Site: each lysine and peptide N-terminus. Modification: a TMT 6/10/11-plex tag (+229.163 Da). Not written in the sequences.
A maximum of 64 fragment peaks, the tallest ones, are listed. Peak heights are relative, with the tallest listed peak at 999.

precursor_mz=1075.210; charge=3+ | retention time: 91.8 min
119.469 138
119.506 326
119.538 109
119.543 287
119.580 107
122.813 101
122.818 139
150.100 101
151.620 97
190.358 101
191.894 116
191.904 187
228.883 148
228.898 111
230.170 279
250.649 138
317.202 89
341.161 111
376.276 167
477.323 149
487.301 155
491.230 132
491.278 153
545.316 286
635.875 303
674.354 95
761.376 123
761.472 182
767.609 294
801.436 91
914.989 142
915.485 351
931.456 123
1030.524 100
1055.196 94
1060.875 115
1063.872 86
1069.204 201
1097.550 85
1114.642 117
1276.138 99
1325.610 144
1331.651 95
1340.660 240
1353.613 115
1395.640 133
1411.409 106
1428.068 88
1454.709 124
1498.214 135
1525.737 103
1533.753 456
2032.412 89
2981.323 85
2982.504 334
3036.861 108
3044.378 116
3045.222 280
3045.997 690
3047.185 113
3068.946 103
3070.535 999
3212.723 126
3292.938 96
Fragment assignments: 376.276 is y1+ +K, 477.323 is y2+ +T, 761.472 is y5+ +ANV, 1114.642 is y9+, 635.875 is y10++ +R, 914.989 is y15++, 1097.550 is y18++ +SYD, 317.202 is b1+ +S, 545.316 is b3+ +LD, 674.354 is b4+ +E, 931.456 is b7+ +GQ[Deamidated]A, 1030.524 is b8+ +V, 1395.640 is b11+ +SYD, 1331.651 is y23-NH3++, 1069.204 is precursor-H2O+++, 230.170 is intact tag
Sequences that fit: {"SLDEGQ[Deamidated]AVSYDVEQSDRGPQAANVTK": "good, 85%", "anything else": "speculative, 15%"}
Modified residues: deamidation on Q6
Molecular formula: C130[13C]8H221N35[15N]2O51
Calculated monoisotopic mass: 3222.6046 Da
Explained intensity: 23%
Bonds covered: 11 of 25
Organism: Lacticaseibacillus rhamnosus
Stretches of unproven order: L2-D3, G5-A7, S9-D11, V12-D16, G18-A21, A22-V24

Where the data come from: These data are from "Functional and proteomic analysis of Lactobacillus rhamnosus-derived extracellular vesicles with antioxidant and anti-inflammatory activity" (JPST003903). Source organism: Lacticaseibacillus rhamnosus. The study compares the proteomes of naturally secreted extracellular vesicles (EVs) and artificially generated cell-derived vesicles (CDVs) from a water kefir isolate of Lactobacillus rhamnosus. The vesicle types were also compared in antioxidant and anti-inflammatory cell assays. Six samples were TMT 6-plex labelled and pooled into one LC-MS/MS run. Conditions of this sample: strain: BS-Pro-8 (KCTC 15876BP); material: bacterial vesicles (extracellular vesicles and cell-derived vesicles, pooled); method: TMT 6-plex, nano-LC C18, Orbitrap Exploris 480; tmt channels: extracellular vesicles and cell-derived vesicles. The digestion used trypsin. The technique used to fragment the peptides was HCD.